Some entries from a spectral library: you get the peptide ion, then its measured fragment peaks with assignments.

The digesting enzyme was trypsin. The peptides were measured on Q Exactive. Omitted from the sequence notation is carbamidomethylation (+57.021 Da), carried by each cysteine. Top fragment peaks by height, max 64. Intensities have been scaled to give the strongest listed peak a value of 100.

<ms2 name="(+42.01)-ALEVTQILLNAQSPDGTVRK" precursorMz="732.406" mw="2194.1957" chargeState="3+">
<m_z>177.114 199.181 201.121 209.108 210.196 215.137 227.139 230.113 233.190 243.133 284.124 295.224 311.170 329.182 339.166 343.197 356.181 374.215 389.148 390.225 442.266 455.251 463.275 493.259 517.330 523.335 547.314 560.352 586.293 640.353 643.345 695.333 714.349 771.401 772.430 772.432 785.388 803.446 859.465 884.457 911.553 969.503 987.521 999.489 1049.519 1058.559 1155.576 1172.603 1256.614 1268.663 1285.686 1398.771 1482.776 1511.849 1511.854 1619.836 1622.888 1639.912 1740.963 1748.883 1840.028 1861.967 1969.067 2428.250</m_z>
<y>12 10 15 9 19 24 74 44 41 64 10 14 13 9 15 23 68 9 13 8 12 13 15 9 9 15 13 52 32 8 16 10 9 21 9 55 24 10 57 9 13 13 42 9 11 45 15 100 9 10 68 70 12 12 22 9 13 11 48 34 25 12 18 10</y>
<assignment>"" "" "VT internal" "" "" "LE-CO internal" "b2" "TQ internal" "" "LE internal" "" "" "VTQ-H2O internal" "VTQ internal" "" "TQI internal" "b3" "" "" "" "VTQI internal" "b4" "" "" "" "" "" "y5" "" "" "y12 2+" "" "" "" "" "y7" "" "" "y8" "" "" "y9-H2O" "y9" "" "" "y10" "y11-NH3" "y11" "" "y12-NH3" "y12" "y13" "" "" "y14" "" "y15-NH3" "y15" "y16" "" "y17" "" "y18" ""</assignment>
</ms2>
Reliability: 99%

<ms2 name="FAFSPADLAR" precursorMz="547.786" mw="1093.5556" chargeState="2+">
<m_z>86.097 87.045 89.060 103.051 115.077 120.081 133.085 136.076 141.093 147.108 156.077 159.095 162.091 165.068 167.155 169.097 175.119 177.112 183.150 191.118 193.123 195.186 197.081 199.146 201.124 201.127 207.113 210.148 213.087 215.139 219.113 221.081 227.176 233.164 235.108 239.154 241.154 255.134 257.195 261.133 261.159 284.125 306.144 337.212 354.238 356.194 359.240 369.178 369.214 402.246 432.126 474.267 488.189 545.306 625.331 642.357 729.389 731.355 739.374 767.384 876.457 882.408 947.493 979.462</m_z>
<y>24 4 17 4 7 100 15 5 12 2 2 4 2 2 3 2 14 3 2 33 2 2 2 2 2 2 6 4 2 2 27 2 4 2 8 2 2 2 6 2 2 3 2 2 1 2 14 3 2 2 2 5 6 5 2 67 24 4 1 3 22 7 5 15</y>
<assignment>"L/I immonium" "" "" "" "" "F immonium" "" "" "" "" "" "" "" "" "" "PA internal" "y1" "" "" "a2" "" "" "" "" "" "" "FS-CO internal" "" "" "" "b2" "" "" "" "FS internal" "" "" "" "" "" "" "PAD internal" "AFS internal" "" "" "y7-H2O 2+" "y3" "" "" "" "" "y4" "" "y5" "y6-NH3" "y6" "y7" "" "" "" "y8" "" "y9" ""</assignment>
</ms2>
Reliability: 99%

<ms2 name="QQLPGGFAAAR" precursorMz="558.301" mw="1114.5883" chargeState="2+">
<m_z>84.045 86.097 87.049 89.060 101.071 120.080 128.081 133.086 136.076 143.118 146.093 147.114 155.081 165.114 173.128 175.119 177.111 183.113 203.104 210.149 211.119 212.102 215.139 222.087 229.129 239.113 240.097 246.151 253.166 255.170 257.124 257.198 261.149 317.146 317.193 325.188 331.176 337.212 352.197 353.180 354.238 370.210 382.233 388.230 399.259 430.208 438.219 460.282 477.230 485.283 501.246 514.286 592.319 634.366 649.340 689.372 704.354 729.365 746.394 776.408 847.441 859.478 1080.556 1097.586</m_z>
<y>8 25 3 6 6 11 7 7 3 3 9 2 3 2 3 10 3 2 3 4 8 6 3 2 3 30 19 2 2 2 23 5 3 2 2 2 3 5 12 4 4 7 6 4 2 3 3 3 2 3 3 4 7 3 18 2 3 2 100 3 2 15 4 11</y>
<assignment>"Q-NH3 immonium" "L/I immonium" "" "" "a1" "F immonium" "" "" "" "" "" "" "PG internal" "" "" "y1" "" "" "" "" "" "PGG internal" "" "" "a2" "b2-H2O" "b2-NH3" "" "" "" "b2" "" "" "" "y3" "LPGG internal" "" "" "b3-H2O" "b3-NH3" "" "b3" "" "y4" "" "PGGFA internal" "" "" "" "" "PGGFAA internal" "" "y6" "" "y7" "" "" "y8-NH3" "y8" "" "" "y9" "" ""</assignment>
</ms2>
Reliability: 99%